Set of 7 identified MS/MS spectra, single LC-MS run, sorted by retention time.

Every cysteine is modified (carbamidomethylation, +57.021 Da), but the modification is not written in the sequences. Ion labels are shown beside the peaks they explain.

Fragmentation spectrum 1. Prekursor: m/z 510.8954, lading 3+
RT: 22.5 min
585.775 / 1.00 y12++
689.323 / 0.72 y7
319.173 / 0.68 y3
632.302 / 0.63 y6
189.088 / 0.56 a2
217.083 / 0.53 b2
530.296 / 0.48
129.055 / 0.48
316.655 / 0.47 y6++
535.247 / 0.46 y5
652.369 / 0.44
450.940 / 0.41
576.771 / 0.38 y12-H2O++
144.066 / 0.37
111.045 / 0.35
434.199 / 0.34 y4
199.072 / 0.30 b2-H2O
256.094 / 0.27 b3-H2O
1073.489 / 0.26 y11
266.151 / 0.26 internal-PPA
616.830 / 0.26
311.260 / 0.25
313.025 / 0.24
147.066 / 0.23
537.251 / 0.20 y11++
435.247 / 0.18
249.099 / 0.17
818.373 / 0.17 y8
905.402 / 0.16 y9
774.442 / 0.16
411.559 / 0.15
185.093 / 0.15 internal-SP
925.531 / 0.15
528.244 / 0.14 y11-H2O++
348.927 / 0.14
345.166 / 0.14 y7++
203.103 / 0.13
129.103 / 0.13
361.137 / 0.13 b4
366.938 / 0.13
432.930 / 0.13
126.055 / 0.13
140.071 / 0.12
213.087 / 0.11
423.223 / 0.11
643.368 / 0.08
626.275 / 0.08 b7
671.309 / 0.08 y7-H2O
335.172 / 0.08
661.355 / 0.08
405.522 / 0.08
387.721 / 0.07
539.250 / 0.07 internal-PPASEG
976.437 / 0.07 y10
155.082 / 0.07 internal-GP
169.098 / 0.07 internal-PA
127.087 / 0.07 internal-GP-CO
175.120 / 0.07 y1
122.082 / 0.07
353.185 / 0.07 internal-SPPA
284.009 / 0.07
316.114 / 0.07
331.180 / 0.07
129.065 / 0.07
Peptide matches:
  DTGSPPASEGPTDGSR (0.99)
Calculated mass: 1529.6594 Da; Protein match: KICSTOR complex protein ITFG2 (ITFG2, Q969R8); Protein positions: 217-232; Protein's organism: Homo sapiens; Neutral mass: 1529.664 Da

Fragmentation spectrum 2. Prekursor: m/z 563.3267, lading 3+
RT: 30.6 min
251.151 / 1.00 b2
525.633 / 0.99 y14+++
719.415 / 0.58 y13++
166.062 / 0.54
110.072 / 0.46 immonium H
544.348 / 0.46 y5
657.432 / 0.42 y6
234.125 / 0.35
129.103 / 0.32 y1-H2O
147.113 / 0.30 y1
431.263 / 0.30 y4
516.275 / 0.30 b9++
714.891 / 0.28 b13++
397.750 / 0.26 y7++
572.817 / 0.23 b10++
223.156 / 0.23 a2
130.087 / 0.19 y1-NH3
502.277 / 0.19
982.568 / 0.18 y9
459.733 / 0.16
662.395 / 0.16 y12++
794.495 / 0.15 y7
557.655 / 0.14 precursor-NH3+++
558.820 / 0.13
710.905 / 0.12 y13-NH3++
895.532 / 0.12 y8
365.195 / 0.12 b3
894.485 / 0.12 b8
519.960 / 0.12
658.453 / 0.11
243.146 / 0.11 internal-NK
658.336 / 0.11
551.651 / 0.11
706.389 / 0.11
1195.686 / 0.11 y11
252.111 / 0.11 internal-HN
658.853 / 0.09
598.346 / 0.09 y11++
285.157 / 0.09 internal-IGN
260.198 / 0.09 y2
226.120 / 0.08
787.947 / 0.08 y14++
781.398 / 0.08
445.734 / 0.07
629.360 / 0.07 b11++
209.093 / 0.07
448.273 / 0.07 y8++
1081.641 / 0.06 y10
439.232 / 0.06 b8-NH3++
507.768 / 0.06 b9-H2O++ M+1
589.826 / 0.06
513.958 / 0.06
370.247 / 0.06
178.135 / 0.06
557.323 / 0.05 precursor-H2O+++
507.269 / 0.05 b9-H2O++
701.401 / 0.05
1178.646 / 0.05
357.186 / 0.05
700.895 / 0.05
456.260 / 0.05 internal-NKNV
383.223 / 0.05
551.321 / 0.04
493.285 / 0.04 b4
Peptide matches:
  IHNKNVSTHLIGNIK (0.99)
Calculated mass: 1686.9529 Da; Protein match: KICSTOR complex protein ITFG2 (ITFG2, Q969R8); Protein positions: 249-263; Protein's organism: Homo sapiens; Neutral mass: 1686.958 Da

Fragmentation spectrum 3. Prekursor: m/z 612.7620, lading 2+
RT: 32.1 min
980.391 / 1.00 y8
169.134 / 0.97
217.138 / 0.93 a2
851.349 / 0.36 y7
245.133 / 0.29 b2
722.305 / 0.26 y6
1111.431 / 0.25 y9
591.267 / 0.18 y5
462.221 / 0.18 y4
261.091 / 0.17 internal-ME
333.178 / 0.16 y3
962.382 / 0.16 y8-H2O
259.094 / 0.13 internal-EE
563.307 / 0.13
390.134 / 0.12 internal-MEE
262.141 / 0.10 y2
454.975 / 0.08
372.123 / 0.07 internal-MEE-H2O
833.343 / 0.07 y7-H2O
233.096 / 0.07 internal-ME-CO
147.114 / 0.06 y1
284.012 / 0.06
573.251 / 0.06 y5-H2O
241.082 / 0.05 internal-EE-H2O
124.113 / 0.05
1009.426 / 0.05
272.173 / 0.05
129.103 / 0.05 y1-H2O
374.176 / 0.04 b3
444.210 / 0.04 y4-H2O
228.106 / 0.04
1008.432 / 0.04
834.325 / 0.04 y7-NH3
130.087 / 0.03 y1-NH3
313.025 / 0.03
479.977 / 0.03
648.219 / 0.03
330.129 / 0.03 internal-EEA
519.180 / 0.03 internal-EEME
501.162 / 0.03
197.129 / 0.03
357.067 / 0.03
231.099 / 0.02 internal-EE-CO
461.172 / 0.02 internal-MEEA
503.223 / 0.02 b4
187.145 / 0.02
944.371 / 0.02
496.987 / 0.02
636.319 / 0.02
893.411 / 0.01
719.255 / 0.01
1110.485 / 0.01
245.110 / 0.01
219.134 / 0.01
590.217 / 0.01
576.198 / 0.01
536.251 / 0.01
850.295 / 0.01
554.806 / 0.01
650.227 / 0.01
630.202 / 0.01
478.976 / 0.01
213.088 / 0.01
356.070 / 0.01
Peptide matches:
  LMEEMEEADK (0.99)
Calculated mass: 1223.5050 Da; Protein match: KICSTOR complex protein ITFG2 (ITFG2, Q969R8); Protein positions: 287-296; Protein's organism: Homo sapiens; Neutral mass: 1223.509 Da

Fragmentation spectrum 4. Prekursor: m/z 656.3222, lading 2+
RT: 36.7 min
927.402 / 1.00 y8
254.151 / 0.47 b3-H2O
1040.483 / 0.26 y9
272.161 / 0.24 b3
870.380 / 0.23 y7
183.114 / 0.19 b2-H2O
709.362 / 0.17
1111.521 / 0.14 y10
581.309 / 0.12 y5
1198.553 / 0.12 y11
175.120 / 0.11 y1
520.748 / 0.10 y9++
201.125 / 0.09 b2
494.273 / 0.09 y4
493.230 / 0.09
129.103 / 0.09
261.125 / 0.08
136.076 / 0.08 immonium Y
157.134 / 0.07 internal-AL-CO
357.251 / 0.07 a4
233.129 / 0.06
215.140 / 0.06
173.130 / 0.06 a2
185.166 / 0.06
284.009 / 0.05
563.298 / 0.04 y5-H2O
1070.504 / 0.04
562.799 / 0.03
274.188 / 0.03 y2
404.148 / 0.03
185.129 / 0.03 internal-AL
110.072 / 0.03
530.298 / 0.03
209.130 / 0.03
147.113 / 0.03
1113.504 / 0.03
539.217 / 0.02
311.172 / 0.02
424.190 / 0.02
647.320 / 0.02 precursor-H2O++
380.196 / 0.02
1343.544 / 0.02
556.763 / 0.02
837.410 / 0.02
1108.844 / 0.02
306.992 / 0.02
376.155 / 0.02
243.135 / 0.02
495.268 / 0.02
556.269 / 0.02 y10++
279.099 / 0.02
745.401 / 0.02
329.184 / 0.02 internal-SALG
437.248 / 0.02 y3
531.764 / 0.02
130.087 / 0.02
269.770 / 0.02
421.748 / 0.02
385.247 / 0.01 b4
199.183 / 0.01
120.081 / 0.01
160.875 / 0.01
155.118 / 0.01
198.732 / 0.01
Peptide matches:
  LSALGCQ[+0.9840]SGYVR (0.99)
Calculated mass: 1310.6289 Da; Protein match: KICSTOR complex protein kaptin (KPTN, Q9Y664); Protein positions: 216-227; Protein's organism: Homo sapiens; Neutral mass: 1310.630 Da

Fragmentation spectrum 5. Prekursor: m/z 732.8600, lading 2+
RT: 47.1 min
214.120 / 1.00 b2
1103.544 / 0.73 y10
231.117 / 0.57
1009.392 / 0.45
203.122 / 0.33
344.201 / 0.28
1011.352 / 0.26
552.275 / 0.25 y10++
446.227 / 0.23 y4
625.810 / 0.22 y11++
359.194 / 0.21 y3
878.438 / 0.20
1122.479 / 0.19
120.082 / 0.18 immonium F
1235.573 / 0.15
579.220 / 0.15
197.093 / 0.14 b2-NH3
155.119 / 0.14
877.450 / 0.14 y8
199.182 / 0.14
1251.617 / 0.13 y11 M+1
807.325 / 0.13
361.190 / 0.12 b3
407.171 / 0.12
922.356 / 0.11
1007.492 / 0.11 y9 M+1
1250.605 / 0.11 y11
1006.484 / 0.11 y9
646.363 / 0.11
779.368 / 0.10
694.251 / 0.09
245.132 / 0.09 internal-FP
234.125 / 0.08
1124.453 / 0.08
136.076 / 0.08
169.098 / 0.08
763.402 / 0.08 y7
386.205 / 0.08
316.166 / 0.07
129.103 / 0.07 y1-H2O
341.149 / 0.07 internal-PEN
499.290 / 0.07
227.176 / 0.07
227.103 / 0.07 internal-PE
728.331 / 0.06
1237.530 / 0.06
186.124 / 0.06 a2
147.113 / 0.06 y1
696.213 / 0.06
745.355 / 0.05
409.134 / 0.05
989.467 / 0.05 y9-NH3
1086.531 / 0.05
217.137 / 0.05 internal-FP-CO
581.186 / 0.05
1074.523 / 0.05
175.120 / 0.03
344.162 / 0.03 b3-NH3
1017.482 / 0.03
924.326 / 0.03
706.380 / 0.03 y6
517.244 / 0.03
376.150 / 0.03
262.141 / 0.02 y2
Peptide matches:
  VNFPENGFLSPDK selected as M+1 (0.90)
Calculated mass: 1462.7092 Da; Protein match: DnaJ homolog subfamily A member 1 (DNAJA1, P31689); Protein positions: 326-338; Protein's organism: Homo sapiens; Neutral mass: 1463.705 Da (M+1 peak)

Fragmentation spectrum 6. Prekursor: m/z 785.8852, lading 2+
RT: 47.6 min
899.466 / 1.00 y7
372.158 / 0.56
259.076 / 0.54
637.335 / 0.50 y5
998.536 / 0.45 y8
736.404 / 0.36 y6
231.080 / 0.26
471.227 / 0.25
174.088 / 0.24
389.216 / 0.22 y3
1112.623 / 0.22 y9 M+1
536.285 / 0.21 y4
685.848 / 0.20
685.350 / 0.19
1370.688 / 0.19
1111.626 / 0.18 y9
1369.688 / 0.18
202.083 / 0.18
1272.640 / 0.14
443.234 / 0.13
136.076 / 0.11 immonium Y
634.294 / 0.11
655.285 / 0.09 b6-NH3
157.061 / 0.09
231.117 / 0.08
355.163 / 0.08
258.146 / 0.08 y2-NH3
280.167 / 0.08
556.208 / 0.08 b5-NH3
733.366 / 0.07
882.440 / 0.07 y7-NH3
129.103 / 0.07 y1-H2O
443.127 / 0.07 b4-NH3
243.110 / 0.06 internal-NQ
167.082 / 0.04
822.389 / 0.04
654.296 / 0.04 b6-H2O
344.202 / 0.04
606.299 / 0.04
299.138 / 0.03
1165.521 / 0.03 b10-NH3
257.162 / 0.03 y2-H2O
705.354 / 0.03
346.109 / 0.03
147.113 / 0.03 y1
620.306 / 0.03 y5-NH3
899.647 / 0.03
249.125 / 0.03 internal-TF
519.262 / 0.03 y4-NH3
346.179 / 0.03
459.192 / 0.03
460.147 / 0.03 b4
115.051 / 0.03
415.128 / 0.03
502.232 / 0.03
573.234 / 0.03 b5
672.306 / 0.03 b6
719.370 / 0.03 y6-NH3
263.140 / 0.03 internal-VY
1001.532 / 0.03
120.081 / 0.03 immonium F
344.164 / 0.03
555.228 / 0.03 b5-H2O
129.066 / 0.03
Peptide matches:
  N[+0.9840]SPCLVYVTFNQK (0.99)
Calculated mass: 1569.7497 Da; Protein match: KICSTOR complex protein ITFG2 (ITFG2, Q969R8); Protein positions: 365-377; Protein's organism: Homo sapiens; Neutral mass: 1569.756 Da

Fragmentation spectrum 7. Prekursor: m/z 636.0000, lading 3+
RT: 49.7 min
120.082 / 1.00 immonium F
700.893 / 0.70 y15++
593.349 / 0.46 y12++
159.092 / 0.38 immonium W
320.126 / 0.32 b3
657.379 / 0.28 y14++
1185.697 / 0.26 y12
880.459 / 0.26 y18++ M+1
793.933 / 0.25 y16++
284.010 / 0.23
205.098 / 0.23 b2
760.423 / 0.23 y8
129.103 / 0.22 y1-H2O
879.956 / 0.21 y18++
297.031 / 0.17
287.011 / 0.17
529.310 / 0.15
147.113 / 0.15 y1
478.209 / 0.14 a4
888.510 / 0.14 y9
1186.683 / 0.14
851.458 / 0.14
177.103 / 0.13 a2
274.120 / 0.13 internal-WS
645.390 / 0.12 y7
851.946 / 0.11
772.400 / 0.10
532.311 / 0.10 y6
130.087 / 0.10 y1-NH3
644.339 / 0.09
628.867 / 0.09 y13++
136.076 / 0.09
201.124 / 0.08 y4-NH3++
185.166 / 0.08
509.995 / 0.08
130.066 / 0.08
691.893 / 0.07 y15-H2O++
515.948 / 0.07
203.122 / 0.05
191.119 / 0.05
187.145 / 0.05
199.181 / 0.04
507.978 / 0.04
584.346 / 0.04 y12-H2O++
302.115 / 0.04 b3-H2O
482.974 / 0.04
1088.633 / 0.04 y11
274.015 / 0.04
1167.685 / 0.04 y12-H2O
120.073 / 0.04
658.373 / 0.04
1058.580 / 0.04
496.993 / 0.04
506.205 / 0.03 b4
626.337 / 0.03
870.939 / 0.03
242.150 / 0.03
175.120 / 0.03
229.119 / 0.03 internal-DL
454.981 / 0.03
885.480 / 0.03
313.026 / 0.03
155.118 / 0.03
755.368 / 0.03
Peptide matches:
  FGDWSGAPSLKDLGGTGIK (0.99)
Calculated mass: 1904.9632 Da; Protein match: KICSTOR complex protein SZT2 (SZT2, Q5T011); Protein positions: 1166-1184; Protein's organism: Homo sapiens; Neutral mass: 1904.978 Da

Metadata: The sample analysed here came from Homo sapiens. For digestion, trypsin was used. Precursor fragmentation: HCD.